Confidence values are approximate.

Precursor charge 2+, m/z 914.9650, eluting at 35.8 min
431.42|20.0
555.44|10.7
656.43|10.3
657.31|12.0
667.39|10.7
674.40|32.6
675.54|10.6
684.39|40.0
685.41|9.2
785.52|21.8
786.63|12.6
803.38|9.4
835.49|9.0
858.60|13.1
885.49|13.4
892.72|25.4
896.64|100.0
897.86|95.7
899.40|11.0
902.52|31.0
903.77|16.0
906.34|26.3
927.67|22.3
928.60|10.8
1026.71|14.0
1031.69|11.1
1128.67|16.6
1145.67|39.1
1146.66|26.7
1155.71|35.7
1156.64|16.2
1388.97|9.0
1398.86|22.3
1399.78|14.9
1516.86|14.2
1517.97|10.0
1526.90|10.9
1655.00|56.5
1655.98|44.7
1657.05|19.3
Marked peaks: 431.42 (y3) | 674.40 (y5) | 803.38 (y6) | 902.52 (y7) | 1031.69 (y8) | 1145.67 (y9) | 1516.86 (y12) | 555.44 (b4) | 684.39 (b5) | 927.67 (b7) | 1026.71 (b8) | 1155.71 (b9) | 1398.86 (b11) | 1526.90 (b12) | 1655.00 (b13) | 785.52 (y6-H2O) | 885.49 (y7-NH3) | 1128.67 (y9-NH3) | 667.39 (b5-NH3) | 656.43 (a5 or y5-H2O) | 906.34 (parent-H2O^2) | 675.54 (y5 13C) | 685.41 (b5 13C) | 786.63 (y6-H2O 13C) | 928.60 (b7 13C) | 1146.66 (y9 13C) | 1156.64 (b9 13C) | 1399.78 (b11 13C) | 1517.97 (y12 13C) | 1655.98 (b13 13C)
Candidates: {"[Carbamidomethyl]-VRELENEVENEQKR": "moderate"}
Neutral mass: 1827.915 Da

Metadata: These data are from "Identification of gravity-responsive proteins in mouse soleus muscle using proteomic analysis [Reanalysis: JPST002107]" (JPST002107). The sample derives from Mus musculus. Soleus muscle proteins, apparently split into soluble and insoluble fractions, tryptic digestion, LC-MS/MS data-dependent acquisition on LTQ Orbitrap Elite; Mascot search against UniProt, 1% FDR; label-free quantification in Progenesis. Proteins were proteolysed with trypsin. Run on LTQ Orbitrap Elite, fragmented with CID. Fragments were measured at unit resolution, so match them within 0.5 m/z.